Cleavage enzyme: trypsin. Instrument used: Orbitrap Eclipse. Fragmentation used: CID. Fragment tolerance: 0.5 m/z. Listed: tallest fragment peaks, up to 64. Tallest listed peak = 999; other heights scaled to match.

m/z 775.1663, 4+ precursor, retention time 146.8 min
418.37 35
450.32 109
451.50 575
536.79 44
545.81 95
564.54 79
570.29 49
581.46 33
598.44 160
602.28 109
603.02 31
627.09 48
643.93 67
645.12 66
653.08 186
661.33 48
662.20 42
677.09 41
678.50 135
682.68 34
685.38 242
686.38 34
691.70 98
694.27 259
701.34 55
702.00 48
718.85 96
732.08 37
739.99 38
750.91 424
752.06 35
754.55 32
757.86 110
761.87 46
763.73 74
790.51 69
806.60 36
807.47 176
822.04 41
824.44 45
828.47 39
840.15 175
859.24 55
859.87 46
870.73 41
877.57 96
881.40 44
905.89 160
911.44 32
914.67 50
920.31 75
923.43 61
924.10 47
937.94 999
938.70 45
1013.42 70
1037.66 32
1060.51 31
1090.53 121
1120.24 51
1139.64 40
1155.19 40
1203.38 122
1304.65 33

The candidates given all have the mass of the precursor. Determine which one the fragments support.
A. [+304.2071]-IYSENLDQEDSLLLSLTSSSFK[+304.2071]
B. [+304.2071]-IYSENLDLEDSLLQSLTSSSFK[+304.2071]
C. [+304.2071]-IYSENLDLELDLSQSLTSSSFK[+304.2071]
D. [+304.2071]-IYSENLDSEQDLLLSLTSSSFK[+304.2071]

B = [+304.2071]-IYSENLDLEDSLLQSLTSSSFK[+304.2071].

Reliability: 0.99
Peaks accounted for:
418.37: b1
451.50: y1
598.44: y2
685.38: y3
686.38: y3 M+1
691.70: b9++
754.55: y4-H2O
757.86: y11++
840.15: b12-H2O++
905.89: b13++
911.44: b5
1037.66: y16++
1120.24: b17++
1139.64: b7